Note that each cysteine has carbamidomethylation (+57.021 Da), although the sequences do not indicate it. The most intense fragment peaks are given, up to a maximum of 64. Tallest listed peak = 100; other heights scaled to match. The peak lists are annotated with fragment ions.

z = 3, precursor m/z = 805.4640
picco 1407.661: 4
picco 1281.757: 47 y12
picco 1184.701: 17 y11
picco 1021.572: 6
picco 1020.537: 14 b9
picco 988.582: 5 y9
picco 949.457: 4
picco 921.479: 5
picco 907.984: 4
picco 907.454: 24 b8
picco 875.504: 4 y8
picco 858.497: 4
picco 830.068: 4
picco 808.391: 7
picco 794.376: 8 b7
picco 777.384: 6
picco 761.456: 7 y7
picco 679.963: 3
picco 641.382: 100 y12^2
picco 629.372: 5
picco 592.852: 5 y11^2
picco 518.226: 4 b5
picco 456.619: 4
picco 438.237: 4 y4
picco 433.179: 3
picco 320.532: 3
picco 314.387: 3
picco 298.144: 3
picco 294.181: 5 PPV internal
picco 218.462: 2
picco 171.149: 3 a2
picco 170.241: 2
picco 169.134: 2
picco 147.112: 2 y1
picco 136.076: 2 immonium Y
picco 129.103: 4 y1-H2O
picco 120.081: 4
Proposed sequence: VVM[+15.9949]GDIYLLLPPVINPIIYGAK
Match confidence: 99%
Chemical formula: C116H188N24O29S; Monoisotopic mass: 2413.3695 Da; Error: +0.3 ppm; Explained intensity: 76%; Organism: Homo sapiens; Observed mass: 2413.370 Da; Order not fixed by the main ion series: V1-D5, I6-Y7, P12-V13, P16-I18, Y19-A21

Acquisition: The sample material stems from Homo sapiens. Protein digestion was performed with trypsin. Fragmentation technique: HCD.